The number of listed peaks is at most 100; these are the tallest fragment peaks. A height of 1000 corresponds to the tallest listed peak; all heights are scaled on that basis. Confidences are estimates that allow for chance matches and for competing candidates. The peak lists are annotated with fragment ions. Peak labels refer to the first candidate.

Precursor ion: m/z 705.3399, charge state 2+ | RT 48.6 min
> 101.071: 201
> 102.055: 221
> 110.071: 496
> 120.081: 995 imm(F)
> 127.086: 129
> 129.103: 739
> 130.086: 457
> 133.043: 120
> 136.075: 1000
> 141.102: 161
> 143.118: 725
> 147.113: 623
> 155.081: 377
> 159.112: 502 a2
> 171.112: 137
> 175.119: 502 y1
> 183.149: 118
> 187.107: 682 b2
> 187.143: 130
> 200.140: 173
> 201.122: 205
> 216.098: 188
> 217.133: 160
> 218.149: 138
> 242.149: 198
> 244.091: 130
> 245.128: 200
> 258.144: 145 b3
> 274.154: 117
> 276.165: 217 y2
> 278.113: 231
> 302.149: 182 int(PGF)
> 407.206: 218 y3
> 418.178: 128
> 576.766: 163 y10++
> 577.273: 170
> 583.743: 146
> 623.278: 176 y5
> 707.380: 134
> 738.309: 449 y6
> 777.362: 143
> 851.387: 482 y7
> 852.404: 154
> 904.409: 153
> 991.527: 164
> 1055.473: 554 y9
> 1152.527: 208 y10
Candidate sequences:
1. SVAPGFIDTDMTR, 0.99
Modified residues: none
Formula: C60H96N16O21S
Precursor error: -0.3 ppm
Share of listed intensity explained: 39%
Bond coverage: 9 of 12
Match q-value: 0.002
Observed mass: 1408.665 Da
Peptide ends: one end was not made by the enzyme

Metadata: The enzyme used for digestion was trypsin. Instrument: Q Exactive; fragmentation: HCD.